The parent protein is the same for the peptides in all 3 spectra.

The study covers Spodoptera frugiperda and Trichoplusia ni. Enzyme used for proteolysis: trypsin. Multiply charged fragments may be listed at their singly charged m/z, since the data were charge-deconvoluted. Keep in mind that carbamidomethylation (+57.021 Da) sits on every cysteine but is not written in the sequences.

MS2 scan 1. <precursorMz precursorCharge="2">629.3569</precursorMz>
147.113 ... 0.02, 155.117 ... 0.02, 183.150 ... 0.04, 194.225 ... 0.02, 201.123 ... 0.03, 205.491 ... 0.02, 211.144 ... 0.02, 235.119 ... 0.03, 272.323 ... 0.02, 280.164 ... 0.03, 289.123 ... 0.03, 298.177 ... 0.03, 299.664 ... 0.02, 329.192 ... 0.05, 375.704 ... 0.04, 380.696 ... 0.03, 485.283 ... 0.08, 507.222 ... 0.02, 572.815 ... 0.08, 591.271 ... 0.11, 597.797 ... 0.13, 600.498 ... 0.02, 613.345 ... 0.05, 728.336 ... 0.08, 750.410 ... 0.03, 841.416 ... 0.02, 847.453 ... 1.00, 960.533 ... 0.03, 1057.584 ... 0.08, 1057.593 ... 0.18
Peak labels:
329.192	y3 +PGR
485.283	y5 +GV
613.345	y6 +Q
750.410	y7 +H
375.704	y7(2+)
847.453	y8 +P
960.533	y9 +L
1057.593	y10 +P
572.815	y11(2+) +S
201.123	b2 +LS
298.177	b3 +P
280.164	b3-H2O
183.150	PL-CO internal
211.144	PL internal
235.119	PH internal
ID: LSPLPHQGVPGR
P(correct): 0.99

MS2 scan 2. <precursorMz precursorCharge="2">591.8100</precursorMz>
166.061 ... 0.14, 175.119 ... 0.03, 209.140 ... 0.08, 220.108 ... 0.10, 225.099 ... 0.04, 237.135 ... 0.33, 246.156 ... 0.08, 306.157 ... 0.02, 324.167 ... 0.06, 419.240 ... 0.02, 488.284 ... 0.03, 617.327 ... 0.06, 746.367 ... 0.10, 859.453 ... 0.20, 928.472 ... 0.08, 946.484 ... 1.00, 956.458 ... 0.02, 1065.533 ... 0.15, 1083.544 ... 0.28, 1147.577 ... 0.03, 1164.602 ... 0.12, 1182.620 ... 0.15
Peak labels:
175.119	y1 +R
246.156	y2 +A
488.284	y4 +LE
617.327	y5 +E
746.367	y6 +E
859.453	y7 +L
946.484	y8 +S
1083.544	y9 +H
237.135	b2 +VH
324.167	b3 +S
928.472	y8-H2O
1065.533	y9-H2O
306.157	b3-H2O
419.240	b4-H2O
209.140	a2
1182.620	precursor
225.099	HS internal
ID: VHSLEELEAR
P(correct): 0.99

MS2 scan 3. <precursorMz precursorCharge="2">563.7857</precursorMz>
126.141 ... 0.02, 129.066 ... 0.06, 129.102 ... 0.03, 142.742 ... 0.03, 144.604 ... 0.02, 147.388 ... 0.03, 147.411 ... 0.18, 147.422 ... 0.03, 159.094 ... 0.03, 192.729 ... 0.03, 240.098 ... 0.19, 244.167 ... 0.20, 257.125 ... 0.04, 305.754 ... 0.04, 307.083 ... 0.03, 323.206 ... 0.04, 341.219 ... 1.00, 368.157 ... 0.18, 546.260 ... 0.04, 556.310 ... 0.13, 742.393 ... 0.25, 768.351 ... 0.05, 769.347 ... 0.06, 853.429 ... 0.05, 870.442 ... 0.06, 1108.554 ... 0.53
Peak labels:
244.167	y2 +PK
341.219	y3 +P
556.310	y5 +SQ
742.393	y6 +W
870.442	y7 +Q
257.125	b2 +QQ
129.102	y1-H2O
323.206	y3-H2O
853.429	y7-NH3
240.098	b2-NH3
368.157	b3-NH3
768.351	b6-H2O
159.094	imm W
ID: QQQWSQPPK
P(correct): 0.99

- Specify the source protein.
  Eukaryotic translation initiation factor 4E transporter-like isoform X1 (LOC113502900, A0A7E5WID0, Trichoplusia ni).

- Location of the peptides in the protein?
  VHSLEELEAR (529-538), LSPLPHQGVPGR (746-757), QQQWSQPPK (827-835).

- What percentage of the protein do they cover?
  Residues covered: 31; residues in the protein: 980; coverage: 3%.